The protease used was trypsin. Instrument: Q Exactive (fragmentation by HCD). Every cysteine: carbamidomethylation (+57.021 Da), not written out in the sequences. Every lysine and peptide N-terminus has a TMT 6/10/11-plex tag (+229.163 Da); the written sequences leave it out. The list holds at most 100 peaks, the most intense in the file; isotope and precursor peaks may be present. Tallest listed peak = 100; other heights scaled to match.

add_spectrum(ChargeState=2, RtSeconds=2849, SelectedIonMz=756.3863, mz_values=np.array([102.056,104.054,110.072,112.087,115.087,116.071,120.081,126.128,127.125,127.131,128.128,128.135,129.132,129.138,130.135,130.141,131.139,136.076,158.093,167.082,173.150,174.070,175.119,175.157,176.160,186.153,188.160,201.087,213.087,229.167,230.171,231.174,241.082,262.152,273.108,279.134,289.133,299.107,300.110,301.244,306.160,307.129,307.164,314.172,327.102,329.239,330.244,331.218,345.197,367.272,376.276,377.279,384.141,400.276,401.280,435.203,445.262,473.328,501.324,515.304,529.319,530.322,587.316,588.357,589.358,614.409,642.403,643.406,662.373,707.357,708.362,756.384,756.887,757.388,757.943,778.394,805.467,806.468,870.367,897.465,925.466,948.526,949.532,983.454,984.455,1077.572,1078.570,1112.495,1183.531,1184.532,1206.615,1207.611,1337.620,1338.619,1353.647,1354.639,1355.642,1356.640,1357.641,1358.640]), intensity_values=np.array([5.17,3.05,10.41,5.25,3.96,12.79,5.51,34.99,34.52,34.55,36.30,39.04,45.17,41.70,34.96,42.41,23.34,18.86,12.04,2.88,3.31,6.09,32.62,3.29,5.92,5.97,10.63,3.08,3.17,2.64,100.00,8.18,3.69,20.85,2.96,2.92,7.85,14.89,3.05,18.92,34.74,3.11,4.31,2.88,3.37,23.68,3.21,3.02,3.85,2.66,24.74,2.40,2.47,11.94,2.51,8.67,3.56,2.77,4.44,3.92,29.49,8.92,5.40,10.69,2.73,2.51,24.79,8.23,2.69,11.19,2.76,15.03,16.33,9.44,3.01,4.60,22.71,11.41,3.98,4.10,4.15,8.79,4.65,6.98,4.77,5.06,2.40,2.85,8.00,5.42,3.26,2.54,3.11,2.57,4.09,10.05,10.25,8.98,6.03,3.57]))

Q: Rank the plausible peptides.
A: VAELYE[Methyl]EEMR
Certainty: 0.85
Also possible: anything else - 0.15

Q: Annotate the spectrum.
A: 102.06 [Imm-E], 104.05 [Imm-M], 112.09 [Imm-R-NH3], 126.13 [reporter], 127.13 [reporter], 127.13 [reporter], 128.13 [reporter], 128.14 [reporter], 129.13 [reporter], 129.14 [reporter], 130.14 [reporter], 130.14 [reporter], 131.14 [reporter], 136.08 [Imm-Y], 158.09 [y1-NH3], 175.12 [y1], 201.09 [internal-AE], 230.17 [cleaved tag], 231.17 [cleaved tag M+1], 273.11 [internal-E[Methyl]E], 279.13 [internal-YE[Methyl]-CO], 289.13 [y2-NH3], 301.24 [a1], 306.16 [y2], 307.13 [internal-YE[Methyl]], 307.16 [y2 M+1], 314.17 [internal-AEL], 329.24 [b1], 330.24 [b1 M+1], 400.28 [b2], 401.28 [b2 M+1], 435.20 [y3], 501.32 [a3], 529.32 [b3], 530.32 [b3 M+1], 614.41 [a4], 642.40 [b4], 643.41 [b4 M+1], 756.38 [prec^2+], 756.89 [prec^2+ M+1], 757.39 [prec^2+ M+2], 805.47 [b5], 806.47 [b5 M+1], 870.37 [y6], 948.53 [b6], 949.53 [b6 M+1], 983.45 [y7], 984.46 [y7 M+1], 1077.57 [b7], 1078.57 [b7 M+1], 1112.50 [y8], 1183.53 [y9], 1184.53 [y9 M+1], 1206.62 [b8], 1207.61 [b8 M+1]

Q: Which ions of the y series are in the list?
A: y1, y2, y3, y6, y7, y8 and y9.